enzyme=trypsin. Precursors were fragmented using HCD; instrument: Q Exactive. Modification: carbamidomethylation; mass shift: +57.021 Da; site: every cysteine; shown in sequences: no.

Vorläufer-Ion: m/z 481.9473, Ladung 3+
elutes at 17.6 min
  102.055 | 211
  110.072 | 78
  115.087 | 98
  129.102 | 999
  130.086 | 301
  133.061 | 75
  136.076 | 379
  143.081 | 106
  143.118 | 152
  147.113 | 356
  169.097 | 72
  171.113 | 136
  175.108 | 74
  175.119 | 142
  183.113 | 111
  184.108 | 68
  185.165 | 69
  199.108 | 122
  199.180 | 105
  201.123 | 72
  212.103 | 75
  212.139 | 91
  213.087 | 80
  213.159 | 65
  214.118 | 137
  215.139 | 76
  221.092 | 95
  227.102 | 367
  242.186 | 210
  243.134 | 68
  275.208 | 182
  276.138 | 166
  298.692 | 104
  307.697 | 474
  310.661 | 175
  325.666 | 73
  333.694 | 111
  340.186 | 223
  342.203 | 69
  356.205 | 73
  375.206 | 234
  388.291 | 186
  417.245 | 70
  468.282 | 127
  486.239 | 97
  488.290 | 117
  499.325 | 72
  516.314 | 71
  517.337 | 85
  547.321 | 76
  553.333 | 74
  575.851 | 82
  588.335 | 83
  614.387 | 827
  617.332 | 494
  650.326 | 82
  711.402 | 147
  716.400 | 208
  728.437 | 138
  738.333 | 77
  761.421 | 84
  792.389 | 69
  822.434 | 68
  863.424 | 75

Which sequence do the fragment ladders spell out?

Charge 3+ and m/z 481.9473 put the neutral mass of the precursor at 1442.820 Da.

From the C-terminus, the y series, with water plus one proton (19.018) as its origin:
y1 147.113: +128.095 = K
y2 275.208: +128.095 = K
y3 388.291: +113.083 = L/I
y4 517.337: +129.046 = E
y5 614.387: +97.050 = P
y6 728.437: +114.050 = N
Delta (MH+ - last y): 715.39 = a gap, not read here

b series, read from the N-terminus, starting from a proton (1.007):
b2 276.138: +275.131 = a gap (could be F + Q, or K + M(+15.99), in either order)
b3 375.206: +99.068 = V
b4 488.290: +113.084 = L/I
b5 617.332: +129.042 = E
b6 716.400: +99.068 = V

From these steps alone: <gap 275.131>VLEVNPELKK. Mass does not tell L from I, so L stands for either.

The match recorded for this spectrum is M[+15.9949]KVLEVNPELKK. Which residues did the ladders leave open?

M[+15.9949]K accounts for the 275.131 gap (calc. 275.130).
Its calculated mass is 1442.817 Da, and the precursor gives 1442.820.

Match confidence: almost certain
Marked peaks:
- y1, 147.113
- y2, 275.208
- y3, 388.291
- y4, 517.337
- y5, 614.387
- y5++, 307.697
- y6, 728.437
- b2, 276.138
- b3, 375.206
- b4, 488.290
- b5, 617.332
- b6, 716.400
- y1-H2O, 129.102
- y1-NH3, 130.086
- y4-H2O, 499.325
- y5-H2O++, 298.692
- y6-NH3, 711.402
- y6-NH3++, 356.205
- y10-H2O++, 575.851
- b2-CH4SO, 212.139
- b5-CH4SO, 553.333
- internal NP-CO, 184.108
- internal VL-CO, 185.165
- internal PE-CO, 199.108
- internal NP, 212.103
- internal VL, 213.159
- internal VN, 214.118
- internal LE-CO, 215.139
- internal PE, 227.102
- internal LK, 242.186
- internal LE, 243.134
- internal PEL, 340.186
- internal VLE, 342.203
- internal PELK, 468.282
- Imm-E, 102.055